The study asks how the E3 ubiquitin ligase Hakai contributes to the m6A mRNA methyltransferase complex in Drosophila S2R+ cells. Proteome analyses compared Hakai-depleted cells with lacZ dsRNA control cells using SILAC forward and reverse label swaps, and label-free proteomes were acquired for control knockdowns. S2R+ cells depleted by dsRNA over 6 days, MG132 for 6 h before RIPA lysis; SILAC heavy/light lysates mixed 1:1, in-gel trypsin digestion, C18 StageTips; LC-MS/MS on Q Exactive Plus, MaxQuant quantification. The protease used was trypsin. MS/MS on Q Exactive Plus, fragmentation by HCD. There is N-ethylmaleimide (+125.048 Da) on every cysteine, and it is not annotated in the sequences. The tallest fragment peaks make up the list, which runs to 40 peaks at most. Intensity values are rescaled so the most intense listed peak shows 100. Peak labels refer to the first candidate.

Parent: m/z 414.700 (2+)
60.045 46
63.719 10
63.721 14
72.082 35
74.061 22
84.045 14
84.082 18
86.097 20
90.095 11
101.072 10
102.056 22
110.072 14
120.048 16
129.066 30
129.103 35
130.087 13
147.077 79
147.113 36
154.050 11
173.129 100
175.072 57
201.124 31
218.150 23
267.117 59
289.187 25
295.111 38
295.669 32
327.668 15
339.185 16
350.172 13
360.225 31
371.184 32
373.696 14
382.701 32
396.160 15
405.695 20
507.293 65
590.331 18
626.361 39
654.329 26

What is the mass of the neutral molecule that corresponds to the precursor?
827.385 Da. Working: subtract the proton mass 1.00728 from the m/z, then multiply by 2.

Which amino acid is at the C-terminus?
K, that is, lysine.

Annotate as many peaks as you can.
60.045 -> a1, 84.082 -> K-NH3 immonium, 129.103 -> y1-H2O, 130.087 -> y1-NH3, 147.077 -> a2, 147.113 -> y1, 175.072 -> b2, 201.124 -> y2-NH3, 218.150 -> y2, 267.117 -> M(+15.99)F-CO internal, 289.187 -> y3, 295.111 -> M(+15.99)F internal, 295.669 -> y6-CH4SO++, 327.668 -> y6++, 339.185 -> y7-CH4SO++, 360.225 -> y4, 371.184 -> y7++, 382.701 -> precursor-CH4SO++, 405.695 -> precursor-H2O++, 507.293 -> y5, 590.331 -> y6-CH4SO, 654.329 -> y6

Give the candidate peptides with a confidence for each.
* SSM(+15.99)FAAAK - 0.99

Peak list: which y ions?
y1, y2, y3, y4, y5, y6 and y7.

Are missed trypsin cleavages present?
There are none.

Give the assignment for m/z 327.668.
What appears at m/z 327.668 is y6++, namely the last 6 residues (MFAAAK), charge 2+.

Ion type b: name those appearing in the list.
b2.